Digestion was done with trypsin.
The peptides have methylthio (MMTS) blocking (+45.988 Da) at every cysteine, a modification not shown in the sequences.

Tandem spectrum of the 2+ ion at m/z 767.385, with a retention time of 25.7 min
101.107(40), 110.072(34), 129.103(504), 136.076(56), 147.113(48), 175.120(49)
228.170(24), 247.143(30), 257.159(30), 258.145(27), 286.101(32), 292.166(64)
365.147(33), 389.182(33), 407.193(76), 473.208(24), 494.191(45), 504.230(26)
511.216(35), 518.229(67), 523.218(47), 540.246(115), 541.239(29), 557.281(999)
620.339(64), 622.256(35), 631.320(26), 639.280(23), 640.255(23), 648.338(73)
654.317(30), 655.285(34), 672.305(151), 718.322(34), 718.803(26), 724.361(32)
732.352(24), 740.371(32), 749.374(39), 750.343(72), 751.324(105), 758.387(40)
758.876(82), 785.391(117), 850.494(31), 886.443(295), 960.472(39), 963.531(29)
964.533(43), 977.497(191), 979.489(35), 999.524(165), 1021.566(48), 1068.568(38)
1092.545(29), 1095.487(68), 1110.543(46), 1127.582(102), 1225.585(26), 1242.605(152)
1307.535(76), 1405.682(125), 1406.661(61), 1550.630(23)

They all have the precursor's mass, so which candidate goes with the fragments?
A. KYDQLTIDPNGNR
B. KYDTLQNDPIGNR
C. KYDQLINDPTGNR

Answer: A
Series b and y, matched ions: 13 for A, 8 for B and 9 for C.

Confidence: 99%
Marked peaks:
101.11: a1
136.08: immonium Y
175.12: y1
292.17: b2
389.18: b3-H2O
407.19: b3
518.23: b4-NH3
557.28: y5
620.34: a5
648.34: b5
655.29: y6-NH3
672.31: y6
732.35: b6-NH3
758.39: precursor-H2O++
758.88: precursor-NH3++
785.39: y7
886.44: y8
960.47: b8-NH3
977.50: b8
999.52: y9
1110.54: y10-NH3
1127.58: y10
1225.59: y11-NH3
1242.61: y11
1405.68: y12